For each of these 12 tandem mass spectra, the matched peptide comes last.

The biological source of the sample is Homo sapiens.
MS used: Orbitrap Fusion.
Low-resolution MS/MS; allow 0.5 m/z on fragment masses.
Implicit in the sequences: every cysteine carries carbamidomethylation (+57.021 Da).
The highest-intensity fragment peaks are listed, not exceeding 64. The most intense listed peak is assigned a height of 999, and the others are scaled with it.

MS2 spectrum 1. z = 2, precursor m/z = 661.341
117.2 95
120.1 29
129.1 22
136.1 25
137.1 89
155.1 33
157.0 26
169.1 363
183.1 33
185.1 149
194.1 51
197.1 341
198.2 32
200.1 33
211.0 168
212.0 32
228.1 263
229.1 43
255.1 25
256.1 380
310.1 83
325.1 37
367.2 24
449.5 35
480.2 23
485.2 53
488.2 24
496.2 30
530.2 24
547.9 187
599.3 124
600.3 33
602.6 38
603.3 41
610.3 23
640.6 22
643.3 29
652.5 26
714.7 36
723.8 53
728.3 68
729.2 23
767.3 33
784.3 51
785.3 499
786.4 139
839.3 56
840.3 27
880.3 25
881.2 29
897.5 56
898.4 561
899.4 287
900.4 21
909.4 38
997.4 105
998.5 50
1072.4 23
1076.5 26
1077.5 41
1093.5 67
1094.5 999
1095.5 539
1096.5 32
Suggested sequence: VQPVIGENGGDAR(+10) (secure, 99%)
Peak identities:
y1+	185.1
a2+	200.1
b2-NH3+	211.0
b2+	228.1
y2+	256.1
b3+	325.1
y5+	485.2
y11++	547.9
y6+	599.3
y6+ M+1	600.3
y7+	728.3
y7+ M+1	729.2
y8-H2O+	767.3
y8+	785.3
y8+ M+1	786.4
y9-H2O+	880.3
y9+	898.4
y9+ M+1	899.4
y10+	997.4
y10+ M+1	998.5
y11-H2O+	1076.5
y11-NH3+	1077.5
y11+	1094.5
y11+ M+1	1095.5

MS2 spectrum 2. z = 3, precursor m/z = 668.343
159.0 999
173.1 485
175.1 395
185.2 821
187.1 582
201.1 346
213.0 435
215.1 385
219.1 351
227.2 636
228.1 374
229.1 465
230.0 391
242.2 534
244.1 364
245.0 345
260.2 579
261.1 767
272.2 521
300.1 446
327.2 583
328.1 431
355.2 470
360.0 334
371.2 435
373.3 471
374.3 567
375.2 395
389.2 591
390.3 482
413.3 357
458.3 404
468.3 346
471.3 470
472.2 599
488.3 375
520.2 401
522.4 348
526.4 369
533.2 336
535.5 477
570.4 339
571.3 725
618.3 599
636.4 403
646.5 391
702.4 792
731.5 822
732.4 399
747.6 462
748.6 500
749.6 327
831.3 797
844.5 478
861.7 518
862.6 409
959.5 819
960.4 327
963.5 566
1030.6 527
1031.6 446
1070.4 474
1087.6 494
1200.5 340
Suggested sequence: TASMLWLLQQEMVTWR(+10) (secure, 99%)
Peak identities:
immonium W	159.0
b2+	173.1
y1+	185.2
b3+	260.2
y2+	371.2
y3+	472.2
y4+	571.3
y5+	702.4
y6+	831.3
y7+	959.5
y7+ M+1	960.4
y8+	1087.6

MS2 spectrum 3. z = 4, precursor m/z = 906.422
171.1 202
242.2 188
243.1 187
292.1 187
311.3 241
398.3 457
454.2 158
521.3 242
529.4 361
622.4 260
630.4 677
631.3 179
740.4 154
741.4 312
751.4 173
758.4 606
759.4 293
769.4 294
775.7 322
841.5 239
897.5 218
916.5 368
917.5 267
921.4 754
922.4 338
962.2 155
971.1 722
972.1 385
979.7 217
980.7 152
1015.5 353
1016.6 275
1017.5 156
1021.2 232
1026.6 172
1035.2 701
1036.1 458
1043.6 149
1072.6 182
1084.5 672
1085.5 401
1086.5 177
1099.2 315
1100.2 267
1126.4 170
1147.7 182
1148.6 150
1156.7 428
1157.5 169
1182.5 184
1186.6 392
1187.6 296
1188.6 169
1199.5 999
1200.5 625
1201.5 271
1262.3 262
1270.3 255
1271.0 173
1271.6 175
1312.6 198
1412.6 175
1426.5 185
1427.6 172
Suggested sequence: AVAAAHTFFVGNPEHMEMQQNLDYYQTMSGVK(+8) (secure, 99%)
Peak identities:
b2+	171.1
b3+	242.2
y3+	311.3
y4+	398.3
b6+	521.3
y5+	529.4
b7+	622.4
y6+	630.4
y6+ M+1	631.3
y7-H2O+	740.4
y7-NH3+ or a8+	741.4
b8-H2O+	751.4
y7+	758.4
y7+ M+1	759.4
b8+	769.4
b15++	775.7
b9+	916.5
b9+ M+1	917.5
y8+	921.4
y8+ M+1	922.4
b18++	971.1
b10+	1015.5
b10+ M+1	1016.6
b19++	1035.2
b11+	1072.6
y9+	1084.5
y9+ M+1	1085.5
b20++	1099.2
y10-NH3+	1182.5
b12+	1186.6
b12+ M+1	1187.6
y10+	1199.5
y10+ M+1	1200.5
b23++	1270.3
y11+	1312.6
b14+	1412.6
y12+	1426.5

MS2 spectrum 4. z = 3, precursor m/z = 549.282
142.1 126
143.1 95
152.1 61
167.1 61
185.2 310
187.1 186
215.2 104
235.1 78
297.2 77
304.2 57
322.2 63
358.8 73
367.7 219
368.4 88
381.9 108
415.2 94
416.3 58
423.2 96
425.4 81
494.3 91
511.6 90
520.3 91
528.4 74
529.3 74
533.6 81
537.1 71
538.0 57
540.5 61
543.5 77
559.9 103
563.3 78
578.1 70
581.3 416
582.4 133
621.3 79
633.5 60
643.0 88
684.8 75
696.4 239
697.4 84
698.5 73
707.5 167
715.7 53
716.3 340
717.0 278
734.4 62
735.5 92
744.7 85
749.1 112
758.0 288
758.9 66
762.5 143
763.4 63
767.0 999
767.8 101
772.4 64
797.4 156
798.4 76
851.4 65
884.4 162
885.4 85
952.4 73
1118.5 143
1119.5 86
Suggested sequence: LTFR(+10)PHSTDSATHR(+10) (secure, 99%)
Peak identities:
y1-H2O+	167.1
y1+	185.2
a2+	187.1
b2+	215.2
y2-H2O+	304.2
y2+	322.2
b6++	381.9
y3+	423.2
b7++	425.4
y4+	494.3
y9++ or y13+++	511.6
b4+	528.4
b9++	533.6
y10++	559.9
y5-H2O+	563.3
y5+	581.3
y5+ M+1	582.4
y11++	643.0
y6+	696.4
y6+ M+1	697.4
y12-H2O++	707.5
y12++	716.3
a6+	734.4
y13-H2O++	758.0
b6+	762.5
b6+ M+1	763.4
y13++	767.0
y7+	797.4
y7+ M+1	798.4
y8+	884.4
y8+ M+1	885.4
y10+	1118.5
y10+ M+1	1119.5

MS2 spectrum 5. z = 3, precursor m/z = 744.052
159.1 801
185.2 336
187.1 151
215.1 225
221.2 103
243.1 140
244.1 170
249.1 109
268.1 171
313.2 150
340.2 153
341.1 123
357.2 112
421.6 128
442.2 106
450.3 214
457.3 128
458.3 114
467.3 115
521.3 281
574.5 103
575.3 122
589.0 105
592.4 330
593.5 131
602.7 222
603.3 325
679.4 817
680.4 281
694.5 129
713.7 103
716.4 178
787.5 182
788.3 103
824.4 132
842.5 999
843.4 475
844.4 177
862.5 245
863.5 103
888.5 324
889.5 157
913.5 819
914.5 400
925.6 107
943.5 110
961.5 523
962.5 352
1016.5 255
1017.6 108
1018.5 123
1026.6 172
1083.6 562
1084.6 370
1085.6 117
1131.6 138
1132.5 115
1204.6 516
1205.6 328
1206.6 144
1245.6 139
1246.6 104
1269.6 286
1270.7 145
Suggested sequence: GPLLGHTDAVWGLAYSAAHQR(+10) (secure, 99%)
Peak identities:
immonium W	159.1
y1+	185.2
b3+	268.1
y2+	313.2
y6++	340.2
y3+	450.3
y8++ or y12+++	457.3
y4+	521.3
b11++	574.5
b6+	575.3
y5+	592.4
y5+ M+1	593.5
b12++	602.7
y6+	679.4
y6+ M+1	680.4
y7+	842.5
y7+ M+1	843.4
b9+	862.5
b9+ M+1	863.5
y8+	913.5
y8+ M+1	914.5
y17++	925.6
b10-H2O+	943.5
b10+	961.5
b10+ M+1	962.5
y9+	1026.6
y10+	1083.6
y10+ M+1	1084.6
b12+	1204.6
b12+ M+1	1205.6
y11+	1269.6
y11+ M+1	1270.7

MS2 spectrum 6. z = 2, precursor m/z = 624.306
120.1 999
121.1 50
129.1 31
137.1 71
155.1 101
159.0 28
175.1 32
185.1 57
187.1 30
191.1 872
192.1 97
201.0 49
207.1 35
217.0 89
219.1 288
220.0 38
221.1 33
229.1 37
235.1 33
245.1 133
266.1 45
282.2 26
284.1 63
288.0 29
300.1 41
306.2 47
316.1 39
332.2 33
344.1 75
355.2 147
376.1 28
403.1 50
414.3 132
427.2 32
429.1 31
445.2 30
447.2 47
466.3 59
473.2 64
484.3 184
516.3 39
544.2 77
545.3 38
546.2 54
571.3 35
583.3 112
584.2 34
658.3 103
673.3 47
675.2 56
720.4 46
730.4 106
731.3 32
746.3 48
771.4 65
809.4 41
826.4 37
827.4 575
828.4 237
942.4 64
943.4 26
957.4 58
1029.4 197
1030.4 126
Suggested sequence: AFSDPFVEAEK(+8) (secure, 99%)
Peak identities:
immonium F	120.1
y1-H2O+	137.1
y1+	155.1
a2+	191.1
b2-H2O+	201.0
b2+	219.1
y2-H2O+	266.1
y2+	284.1
b3-H2O+	288.0
b3+	306.2
y3+	355.2
b4-H2O+	403.1
y7++	414.3
y4-H2O+	466.3
y4+	484.3
y5+	583.3
y5+ M+1	584.2
y6+	730.4
y6+ M+1	731.3
b7-H2O+	746.3
y7-H2O+	809.4
y7+	827.4
y7+ M+1	828.4
y8+	942.4
y8+ M+1	943.4
y9+	1029.4
y9+ M+1	1030.4

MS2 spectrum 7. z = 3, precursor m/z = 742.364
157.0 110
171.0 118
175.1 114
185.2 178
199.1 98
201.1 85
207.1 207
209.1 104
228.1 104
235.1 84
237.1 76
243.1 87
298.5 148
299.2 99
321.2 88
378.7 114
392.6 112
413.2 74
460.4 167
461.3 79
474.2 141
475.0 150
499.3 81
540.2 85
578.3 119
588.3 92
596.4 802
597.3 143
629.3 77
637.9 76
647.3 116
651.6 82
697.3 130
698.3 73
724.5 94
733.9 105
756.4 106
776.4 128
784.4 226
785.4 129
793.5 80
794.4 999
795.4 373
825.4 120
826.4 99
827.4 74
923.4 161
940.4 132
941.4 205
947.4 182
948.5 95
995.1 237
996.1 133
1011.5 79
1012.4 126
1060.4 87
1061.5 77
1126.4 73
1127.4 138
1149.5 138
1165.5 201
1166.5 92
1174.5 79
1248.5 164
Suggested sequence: SFFHQHYLGGQEPTPSNIR(+10) (secure, 99%)
Peak identities:
y1+	185.2
a2+	207.1
b2+	235.1
b6++	392.6
b7++	474.2
y4+	499.3
y5-H2O+	578.3
y5+	596.4
y5+ M+1	597.3
b5-H2O+	629.3
b5+	647.3
y6+	697.3
y6+ M+1	698.3
y7-H2O+	776.4
b6+	784.4
b6+ M+1	785.4
y7+	794.4
y7+ M+1	795.4
y8+	923.4
b7+	947.4
b7+ M+1	948.5
b8+	1060.4
y11+	1165.5
y11+ M+1	1166.5
b10+	1174.5

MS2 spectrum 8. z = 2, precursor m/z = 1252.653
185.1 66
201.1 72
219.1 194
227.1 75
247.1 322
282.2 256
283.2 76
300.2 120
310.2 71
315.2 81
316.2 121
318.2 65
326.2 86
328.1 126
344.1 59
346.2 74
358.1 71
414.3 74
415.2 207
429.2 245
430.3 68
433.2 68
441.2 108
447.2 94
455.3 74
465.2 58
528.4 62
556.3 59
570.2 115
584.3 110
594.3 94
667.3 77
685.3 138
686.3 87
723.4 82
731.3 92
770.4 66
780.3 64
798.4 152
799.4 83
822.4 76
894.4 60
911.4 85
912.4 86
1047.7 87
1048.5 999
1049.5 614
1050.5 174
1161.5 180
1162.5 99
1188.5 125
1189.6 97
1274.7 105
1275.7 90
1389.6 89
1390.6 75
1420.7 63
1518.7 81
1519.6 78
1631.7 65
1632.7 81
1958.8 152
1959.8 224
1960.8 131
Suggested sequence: VFVSLPTELEDLIPEVEEFYK(+8) (secure, 99%)
Peak identities:
a2+	219.1
b2+	247.1
y2-H2O+	300.2
b3-H2O+	328.1
b3+	346.2
b4-H2O+	415.2
b4+	433.2
y3-H2O+	447.2
y3+	465.2
b5-H2O+	528.4
y4+	594.3
y5+	723.4
y6+	822.4
y8+	1048.5
y8+ M+1	1049.5
y9+	1161.5
y9+ M+1	1162.5
y10+	1274.7
y10+ M+1	1275.7
y11+	1389.6
y11+ M+1	1390.6
y12+	1518.7
y12+ M+1	1519.6
y13+	1631.7
y13+ M+1	1632.7
y16+	1958.8
y16+ M+1	1959.8

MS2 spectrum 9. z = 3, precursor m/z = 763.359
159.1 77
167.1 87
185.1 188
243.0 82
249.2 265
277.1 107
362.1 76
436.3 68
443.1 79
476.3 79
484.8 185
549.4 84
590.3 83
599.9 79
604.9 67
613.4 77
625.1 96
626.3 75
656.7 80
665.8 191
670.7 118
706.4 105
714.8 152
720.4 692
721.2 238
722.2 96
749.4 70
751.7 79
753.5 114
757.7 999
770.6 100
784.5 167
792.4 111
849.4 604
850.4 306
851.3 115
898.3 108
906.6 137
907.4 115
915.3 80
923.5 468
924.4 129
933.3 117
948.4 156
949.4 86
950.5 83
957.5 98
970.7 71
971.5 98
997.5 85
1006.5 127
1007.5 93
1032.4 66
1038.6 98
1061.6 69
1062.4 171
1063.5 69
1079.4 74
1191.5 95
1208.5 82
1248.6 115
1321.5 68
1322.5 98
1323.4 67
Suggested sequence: EFR(+10)PFR(+10)DEENVGAMNQYR(+10) (secure, 99%)
Peak identities:
y1-H2O+	167.1
y1+	185.1
a2+	249.2
b2+	277.1
b3+	443.1
y3+	476.3
b7++	484.8
b8++	549.4
y4+	590.3
b10++	670.7
b11++	720.4
precursor-H2O+++	757.7
b13++	784.5
y6+	792.4
y7+	849.4
y7+ M+1	850.4
y15++	923.5
y8+	948.4
y8+ M+1	949.4
y16-H2O++	997.5
y16++	1006.5
y9+	1062.4
y9+ M+1	1063.5
b8-H2O+	1079.4
y10+	1191.5
b9-H2O+	1208.5

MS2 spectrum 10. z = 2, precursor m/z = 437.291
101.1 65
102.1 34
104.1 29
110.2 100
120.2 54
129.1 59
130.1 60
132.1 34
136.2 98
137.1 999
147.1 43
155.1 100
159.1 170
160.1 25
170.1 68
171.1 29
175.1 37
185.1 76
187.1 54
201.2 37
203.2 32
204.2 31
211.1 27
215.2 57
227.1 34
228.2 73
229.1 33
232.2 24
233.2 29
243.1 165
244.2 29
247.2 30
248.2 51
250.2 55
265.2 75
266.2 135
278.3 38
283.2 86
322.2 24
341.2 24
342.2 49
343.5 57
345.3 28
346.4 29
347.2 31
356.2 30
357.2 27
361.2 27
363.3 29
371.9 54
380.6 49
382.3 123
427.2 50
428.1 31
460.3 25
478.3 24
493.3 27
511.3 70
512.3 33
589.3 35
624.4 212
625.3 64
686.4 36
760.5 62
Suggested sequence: LK(+8)LEVQK(+8) (secure, 99%)
Peak identities:
y1-H2O+	137.1
y1+	155.1
b2-H2O+	232.2
b2-NH3+	233.2
b2+	250.2
y2-H2O+	265.2
y2-NH3+	266.2
y2+	283.2
b3-H2O+	345.3
b3+	363.3
y3+	382.3
y4-H2O+	493.3
y4+	511.3
y5+	624.4
y5+ M+1	625.3
y6+	760.5

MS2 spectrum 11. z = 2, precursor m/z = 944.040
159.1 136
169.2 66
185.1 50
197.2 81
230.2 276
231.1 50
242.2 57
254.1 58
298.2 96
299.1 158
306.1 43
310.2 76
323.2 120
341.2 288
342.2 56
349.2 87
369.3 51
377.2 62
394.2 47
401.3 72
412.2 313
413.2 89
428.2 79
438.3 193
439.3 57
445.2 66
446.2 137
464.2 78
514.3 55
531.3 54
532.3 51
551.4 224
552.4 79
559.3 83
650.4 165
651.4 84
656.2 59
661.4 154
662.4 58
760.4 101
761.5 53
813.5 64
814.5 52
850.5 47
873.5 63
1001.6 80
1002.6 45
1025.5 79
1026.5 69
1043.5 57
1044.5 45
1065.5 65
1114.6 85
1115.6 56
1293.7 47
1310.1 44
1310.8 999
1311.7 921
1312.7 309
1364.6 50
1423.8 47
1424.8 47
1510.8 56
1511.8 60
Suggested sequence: TGAFSIPVIQIVYETLK(+8) (secure, 98%)
Peak identities:
b2+	159.1
b3+	230.2
a4+	349.2
y3+	369.3
b4+	377.2
b5-H2O+	446.2
b5+	464.2
b6-H2O+	559.3
y5+	661.4
y5+ M+1	662.4
y6+	760.4
y6+ M+1	761.5
y7+	873.5
y8+	1001.6
y8+ M+1	1002.6
y9+	1114.6
y9+ M+1	1115.6
y11-NH3+	1293.7
y11+	1310.8
y11+ M+1	1311.7
y12+	1423.8
y12+ M+1	1424.8
y13+	1510.8
y13+ M+1	1511.8

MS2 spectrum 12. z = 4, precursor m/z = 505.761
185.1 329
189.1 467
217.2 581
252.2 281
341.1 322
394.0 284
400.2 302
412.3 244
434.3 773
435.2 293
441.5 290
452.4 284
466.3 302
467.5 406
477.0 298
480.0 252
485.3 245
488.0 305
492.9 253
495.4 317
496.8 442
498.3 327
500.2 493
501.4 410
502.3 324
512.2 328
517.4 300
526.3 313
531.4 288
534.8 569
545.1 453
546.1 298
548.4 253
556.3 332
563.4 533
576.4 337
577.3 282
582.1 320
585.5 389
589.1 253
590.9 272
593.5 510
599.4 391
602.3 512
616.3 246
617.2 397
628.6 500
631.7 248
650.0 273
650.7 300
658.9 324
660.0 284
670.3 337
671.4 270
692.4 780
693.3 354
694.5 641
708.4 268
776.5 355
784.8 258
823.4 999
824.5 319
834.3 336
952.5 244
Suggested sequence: K(+8)SEVNDK(+8)NHEMEEIR(+10)K(+8) (secure, 99%)
Peak identities:
b6++	341.1
y6++	412.3
y3+	434.3
y3+ M+1	435.2
b4+	452.4
b8++	466.3
y7++	477.0
b9++	534.8
b5-H2O+	548.4
y4+	563.4
b10++	599.4
y9++	602.3
y10++	670.3
y5+	692.4
y5+ M+1	693.3
y12++ or b13-H2O++	784.8
y6+	823.4
y6+ M+1	824.5
y13++	834.3
y7+	952.5